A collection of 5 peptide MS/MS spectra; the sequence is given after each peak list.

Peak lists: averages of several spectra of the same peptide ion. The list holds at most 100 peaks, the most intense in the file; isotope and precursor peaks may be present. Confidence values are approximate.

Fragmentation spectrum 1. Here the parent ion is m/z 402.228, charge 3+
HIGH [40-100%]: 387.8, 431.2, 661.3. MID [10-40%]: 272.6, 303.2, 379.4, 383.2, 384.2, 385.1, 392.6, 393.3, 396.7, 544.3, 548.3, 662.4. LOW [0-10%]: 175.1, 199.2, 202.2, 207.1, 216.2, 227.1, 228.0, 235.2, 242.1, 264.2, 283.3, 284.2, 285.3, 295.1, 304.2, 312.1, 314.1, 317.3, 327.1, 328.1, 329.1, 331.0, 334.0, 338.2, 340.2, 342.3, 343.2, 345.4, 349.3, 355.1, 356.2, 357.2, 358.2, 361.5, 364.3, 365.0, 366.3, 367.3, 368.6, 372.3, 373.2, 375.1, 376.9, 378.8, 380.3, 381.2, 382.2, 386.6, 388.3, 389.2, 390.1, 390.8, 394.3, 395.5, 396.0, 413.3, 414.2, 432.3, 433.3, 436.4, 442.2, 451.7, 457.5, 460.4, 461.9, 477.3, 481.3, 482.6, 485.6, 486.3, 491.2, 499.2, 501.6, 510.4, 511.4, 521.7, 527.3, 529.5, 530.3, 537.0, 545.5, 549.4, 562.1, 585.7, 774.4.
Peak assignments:
- y1 +R, 175.1
- y2 +Q, 303.2
- y3 +Q, 431.2
- y4 +L, 544.3
- y4++, 272.6
- b5, 548.3
- b6 +I, 661.3
- b7 +L, 774.4
- b7++, 387.8
- y3 M+1, 432.3
- b5 M+1, 549.4
- b6 M+1, 662.4
Leading candidate: YAVVDILQQR, probability 0.99

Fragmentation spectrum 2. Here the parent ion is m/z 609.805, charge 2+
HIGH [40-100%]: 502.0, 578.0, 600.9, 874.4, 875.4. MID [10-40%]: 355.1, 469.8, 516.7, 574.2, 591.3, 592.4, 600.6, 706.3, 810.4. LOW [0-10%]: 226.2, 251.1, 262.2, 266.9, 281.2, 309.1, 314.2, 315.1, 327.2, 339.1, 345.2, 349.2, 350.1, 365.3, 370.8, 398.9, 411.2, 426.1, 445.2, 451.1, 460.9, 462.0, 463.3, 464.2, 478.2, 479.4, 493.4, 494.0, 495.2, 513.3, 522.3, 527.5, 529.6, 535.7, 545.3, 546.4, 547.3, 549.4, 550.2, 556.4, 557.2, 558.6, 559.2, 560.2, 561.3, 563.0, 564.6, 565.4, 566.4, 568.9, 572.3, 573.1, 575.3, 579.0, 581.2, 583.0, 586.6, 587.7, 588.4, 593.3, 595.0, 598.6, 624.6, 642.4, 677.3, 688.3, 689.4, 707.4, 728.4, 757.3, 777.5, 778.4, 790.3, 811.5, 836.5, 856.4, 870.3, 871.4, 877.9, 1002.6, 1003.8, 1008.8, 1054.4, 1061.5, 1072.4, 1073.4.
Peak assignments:
- y3 +SDK, 349.2
- y6 +PM(ox)I, 706.3
- y8 +PA, 874.4
- y9++ +K, 502.0
- b3 +TDK, 345.2
- b5 +PA, 513.3
- b8 +PM(ox)I, 870.3
- b10 +SD, 1072.4
- y5-H2O, 591.3
- y6-H2O, 688.3
- y8-H2O, 856.4
- b3-H2O, 327.2
- b5-H2O, 495.2
- prec-H2O++, 600.9
- y6 M+1, 707.4
- b8 M+1, 871.4
- y8 M+1, 875.4
- b10 M+1, 1073.4
Leading candidate: TDKPAPM(ox)ISDK, probability 0.99
Taxon: Schizosaccharomyces pombe

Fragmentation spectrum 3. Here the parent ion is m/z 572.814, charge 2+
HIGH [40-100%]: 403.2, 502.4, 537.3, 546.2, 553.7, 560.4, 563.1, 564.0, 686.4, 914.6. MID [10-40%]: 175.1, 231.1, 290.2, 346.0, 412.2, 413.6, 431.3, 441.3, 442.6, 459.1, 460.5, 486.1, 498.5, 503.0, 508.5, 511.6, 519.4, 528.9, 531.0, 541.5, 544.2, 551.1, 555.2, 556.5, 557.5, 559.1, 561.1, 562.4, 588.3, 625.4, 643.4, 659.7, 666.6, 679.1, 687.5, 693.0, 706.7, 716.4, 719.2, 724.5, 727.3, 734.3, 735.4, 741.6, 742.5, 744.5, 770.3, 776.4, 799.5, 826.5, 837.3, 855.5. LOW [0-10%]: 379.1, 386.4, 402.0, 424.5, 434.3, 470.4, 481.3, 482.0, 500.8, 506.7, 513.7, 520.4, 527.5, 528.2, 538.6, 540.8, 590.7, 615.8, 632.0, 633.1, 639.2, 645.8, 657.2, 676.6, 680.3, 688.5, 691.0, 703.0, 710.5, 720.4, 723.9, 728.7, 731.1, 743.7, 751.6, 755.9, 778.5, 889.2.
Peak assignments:
- y1 +R, 175.1
- y2 +D, 290.2
- y3 +L, 403.2
- y4 +V, 502.4
- y6 +IA, 686.4
- y7 +I, 799.5
- y8 +D, 914.6
- b2 +TE, 231.1
- b3 +D, 346.0
- b4 +I, 459.1
- b6 +IA, 643.4
- b7 +V, 742.5
- b8 +L, 855.5
- b4-H2O, 441.3
- b6-H2O, 625.4
- b7-H2O, 724.5
- a4, 431.3
- y6 M+1, 687.5
Leading candidate: TEDIIAVLDR, probability 0.99
Taxon: Schizosaccharomyces pombe

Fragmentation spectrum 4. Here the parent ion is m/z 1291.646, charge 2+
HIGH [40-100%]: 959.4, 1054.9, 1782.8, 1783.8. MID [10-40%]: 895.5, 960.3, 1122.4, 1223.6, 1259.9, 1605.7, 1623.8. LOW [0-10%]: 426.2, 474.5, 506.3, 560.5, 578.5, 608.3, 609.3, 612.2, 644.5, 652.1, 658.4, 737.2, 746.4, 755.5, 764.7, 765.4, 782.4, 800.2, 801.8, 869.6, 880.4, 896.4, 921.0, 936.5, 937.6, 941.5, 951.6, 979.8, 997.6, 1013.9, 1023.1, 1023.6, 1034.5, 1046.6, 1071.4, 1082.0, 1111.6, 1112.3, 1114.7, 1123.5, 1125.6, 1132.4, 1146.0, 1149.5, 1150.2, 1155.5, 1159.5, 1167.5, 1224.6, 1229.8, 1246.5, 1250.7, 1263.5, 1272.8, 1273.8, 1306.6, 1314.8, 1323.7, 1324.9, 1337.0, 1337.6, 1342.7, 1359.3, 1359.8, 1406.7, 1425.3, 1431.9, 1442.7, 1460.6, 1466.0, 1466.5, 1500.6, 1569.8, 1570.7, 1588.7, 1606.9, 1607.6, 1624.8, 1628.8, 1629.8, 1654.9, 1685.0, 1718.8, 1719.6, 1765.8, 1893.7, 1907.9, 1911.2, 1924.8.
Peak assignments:
- y9, 959.4
- y10 +Y, 1122.4
- y11 +T, 1223.6
- y13 +EI, 1466.0
- y14 +Y, 1628.8
- y16 +PG, 1782.8
- y19++ +PTQ, 1054.9
- y20++ +L, 1111.6
- b8, 800.2
- b12, 1246.5
- b13 +I, 1359.8
- b14 +T, 1460.6
- b15 +Y, 1623.8
- b18 +PGF, 1924.8
- y9-H2O, 941.5
- b8-H2O, 782.4
- b14-H2O, 1442.7
- b15-H2O, 1605.7
- b18-NH3, 1907.9
- a7, 644.5
- y9 M+1, 960.3
- y10 M+1, 1123.5
- y11 M+1, 1224.6
- b15 M+1, 1624.8
- y14 M+1, 1629.8
- y16 M+1, 1783.8
Leading candidate: VSSSLPTQPGYEITYPGFGM(ox)PLPK, probability 0.99
Taxon: Schizosaccharomyces pombe

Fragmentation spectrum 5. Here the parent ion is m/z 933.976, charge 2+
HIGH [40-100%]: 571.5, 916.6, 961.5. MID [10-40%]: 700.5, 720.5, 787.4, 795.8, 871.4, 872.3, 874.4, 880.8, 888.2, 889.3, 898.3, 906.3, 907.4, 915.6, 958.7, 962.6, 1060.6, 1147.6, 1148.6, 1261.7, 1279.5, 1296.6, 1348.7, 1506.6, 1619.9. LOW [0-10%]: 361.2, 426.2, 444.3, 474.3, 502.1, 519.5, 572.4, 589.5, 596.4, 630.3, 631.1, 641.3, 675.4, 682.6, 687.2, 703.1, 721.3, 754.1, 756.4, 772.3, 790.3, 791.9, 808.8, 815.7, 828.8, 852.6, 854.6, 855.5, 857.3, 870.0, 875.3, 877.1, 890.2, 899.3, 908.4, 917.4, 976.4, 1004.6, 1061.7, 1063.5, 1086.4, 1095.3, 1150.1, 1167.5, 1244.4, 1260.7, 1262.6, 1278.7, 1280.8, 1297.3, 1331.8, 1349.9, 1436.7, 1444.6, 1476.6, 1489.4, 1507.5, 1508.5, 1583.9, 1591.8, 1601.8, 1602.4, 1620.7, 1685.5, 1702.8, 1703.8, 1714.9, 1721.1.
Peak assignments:
- y3 +ITK, 361.2
- y4 +I, 474.3
- y5 +P, 571.5
- y6 +E, 700.5
- y7 +S, 787.4
- y8 +S, 874.4
- y9 +S, 961.5
- y10 +V, 1060.6
- y11 +S, 1147.6
- y12 +N, 1261.7
- y13 +S, 1348.7
- y14 +Q, 1476.6
- y15++ +N, 795.8
- y16++ +L, 852.6
- b6, 720.5
- b8 +SV, 906.3
- b11 +SSS, 1167.5
- b12 +E, 1296.6
- b14 +PI, 1506.6
- b15 +I, 1619.9
- y13-NH3, 1331.8
- b4-NH3, 502.1
- b7-NH3, 790.3
- b8-NH3, 889.3
- b9-NH3, 976.4
- b10-NH3, 1063.5
- b12-H2O, 1278.7
- b12-NH3, 1279.5
- b15-H2O, 1601.8
- b16-H2O, 1702.8
- a15, 1591.8
- y5 M+1, 572.4
- y8 M+1, 875.3
- b8-NH3 M+1, 890.2
- y9 M+1, 962.6
- y10 M+1, 1061.7
- y11 M+1, 1148.6
- y12 M+1, 1262.6
- b14 M+1, 1507.5
Leading candidate: YLNQSNSVSSSEPIITK, probability 0.99
Taxon: Schizosaccharomyces pombe

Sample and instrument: Organism of origin: Schizosaccharomyces pombe. How were the ions fragmented? By CID. Fragments were measured at unit resolution, so match them within 0.5 m/z.